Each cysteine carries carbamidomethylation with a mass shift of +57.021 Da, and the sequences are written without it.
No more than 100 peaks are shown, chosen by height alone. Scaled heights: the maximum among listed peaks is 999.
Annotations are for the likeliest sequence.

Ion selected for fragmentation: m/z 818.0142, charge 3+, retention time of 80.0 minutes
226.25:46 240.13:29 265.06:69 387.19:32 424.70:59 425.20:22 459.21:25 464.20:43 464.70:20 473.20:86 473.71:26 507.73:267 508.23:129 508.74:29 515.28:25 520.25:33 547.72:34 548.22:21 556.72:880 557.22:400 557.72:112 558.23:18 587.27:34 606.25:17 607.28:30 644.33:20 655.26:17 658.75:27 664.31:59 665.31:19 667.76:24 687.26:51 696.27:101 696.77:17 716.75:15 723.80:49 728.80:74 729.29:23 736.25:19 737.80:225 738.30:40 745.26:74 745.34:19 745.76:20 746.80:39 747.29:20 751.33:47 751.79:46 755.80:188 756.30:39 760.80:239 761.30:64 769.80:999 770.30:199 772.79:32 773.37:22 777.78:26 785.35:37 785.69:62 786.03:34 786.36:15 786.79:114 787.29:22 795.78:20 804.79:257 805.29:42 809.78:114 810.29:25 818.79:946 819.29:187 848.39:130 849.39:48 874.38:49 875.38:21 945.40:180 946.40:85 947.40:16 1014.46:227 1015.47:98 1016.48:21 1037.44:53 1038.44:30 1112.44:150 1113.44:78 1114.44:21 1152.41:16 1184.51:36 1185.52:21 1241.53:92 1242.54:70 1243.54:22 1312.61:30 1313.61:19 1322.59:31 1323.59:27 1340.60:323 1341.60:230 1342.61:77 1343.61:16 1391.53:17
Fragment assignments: 520.25 y6, 607.28 y7 +S, 664.31 y8 +G, 751.33 y9 +S, 848.39 y10 +P, 424.70 y10^2+, 1112.44 y12 +PS(ph), 556.72 y12^2+, 606.25 y13^2+ +V, 587.27 b5, 745.34 b7 +SA, 874.38 b8 +E, 1037.44 b9 +Y, 1184.51 b10 +F, 1241.53 b11 +G, 1340.60 b12 +V, 459.21 y11-H3PO4^2+, 1014.46 y12-H3PO4, 507.73 y12-H3PO4^2+, 547.72 y12-H2O^2+, 1322.59 b12-H2O, 1312.61 a12, 785.35 parent-H3PO4^3+, 265.06 int(PS(ph)), 387.19 int(DISA), 425.20 y10^2+ 13C, 508.23 y12-H3PO4^2+ 13C, 508.74 y12-H3PO4^2+ 13C2, 548.22 y12-H2O^2+ 13C, 557.22 y12^2+ 13C, 557.72 y12^2+ 13C2, 558.23 y12^2+ 13C3, 665.31 y8 13C, 785.69 parent-H3PO4^3+ 13C, 786.03 parent-H3PO4^3+ 13C2, 786.36 parent-H3PO4^3+ 13C3, 849.39 y10 13C, 875.38 b8 13C, 1015.47 y12-H3PO4 13C, 1016.48 y12-H3PO4 13C2, 1038.44 b9 13C, 1113.44 y12 13C, 1114.44 y12 13C2, 1185.52 b10 13C, 1242.54 b11 13C, 1243.54 b11 13C2, 1313.61 a12 13C, 1323.59 b12-H2O 13C, 1341.60 b12 13C, 1342.61 b12 13C2, 1343.61 b12 13C3
Peptide: DKDDISAEYFGVPS(ph)PSGSGSSGGR, probability 0.99
Modifications: phosphorylation on S14
Molecular formula: C99H151N28O43P
Theoretical neutral mass: 2451.0227 Da
Precursor mass error: -0.8 ppm
Neutral mass: 2451.021 Da

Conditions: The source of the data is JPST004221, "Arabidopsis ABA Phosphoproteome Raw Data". The sample comes from Arabidopsis thaliana. Recorded for this sample: strain: Col-0; genotype: wild type; material: root; treatment: abscisic acid (ABA); dose: 50 µM; time: 0 min; extract: phosphopeptide enrichment (HAMMOC). Proteolytic enzyme: trypsin. Run on Q Exactive, fragmented with HCD.